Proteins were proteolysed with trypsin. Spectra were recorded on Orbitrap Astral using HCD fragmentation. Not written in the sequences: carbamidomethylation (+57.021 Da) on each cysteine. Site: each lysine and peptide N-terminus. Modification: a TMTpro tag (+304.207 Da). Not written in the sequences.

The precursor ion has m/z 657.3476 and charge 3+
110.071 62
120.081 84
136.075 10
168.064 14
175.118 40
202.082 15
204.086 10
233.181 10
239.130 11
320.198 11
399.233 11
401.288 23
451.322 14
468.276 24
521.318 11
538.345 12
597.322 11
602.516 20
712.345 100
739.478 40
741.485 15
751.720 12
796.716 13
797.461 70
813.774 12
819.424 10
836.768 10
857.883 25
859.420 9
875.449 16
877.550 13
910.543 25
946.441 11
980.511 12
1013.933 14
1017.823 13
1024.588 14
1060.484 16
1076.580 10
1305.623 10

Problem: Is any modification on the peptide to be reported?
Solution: No, none to report.

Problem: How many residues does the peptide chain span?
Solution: 14 residues long.

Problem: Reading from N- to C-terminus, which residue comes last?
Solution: R, arginine.

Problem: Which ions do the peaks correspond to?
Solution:
ion	m/z
y1 +R	175.12
y3 +LL	401.29
y4 +H	538.35
y5^2 +T	320.20
y7 +GT	797.46
y7^2	399.23
y8 +L	910.54
y9 +N	1024.59
b1 +Y	468.28
b2 +E	597.32
b3 +D	712.35
b4 +F	859.42
b5 +S	946.44
b6 +N	1060.48
y4-17	521.32
SN internal	202.08
Imm-H	110.07
Imm-F	120.08
Imm-Y	136.08

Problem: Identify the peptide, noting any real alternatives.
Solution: YEDFSNLGTTHLLR
Estimated confidence: 99%
Could also be: n/a

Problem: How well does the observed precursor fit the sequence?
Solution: Referenced to the computed m/z of 657.3483, the error is -1.0 ppm.

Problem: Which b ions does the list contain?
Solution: b1, b2, b3, b4, b5 and b6.

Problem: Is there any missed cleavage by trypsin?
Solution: It has none.

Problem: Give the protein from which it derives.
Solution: Cytochrome b-c1 complex subunit 2, mitochondrial (UQCRC2, P22695), residues 71 to 84.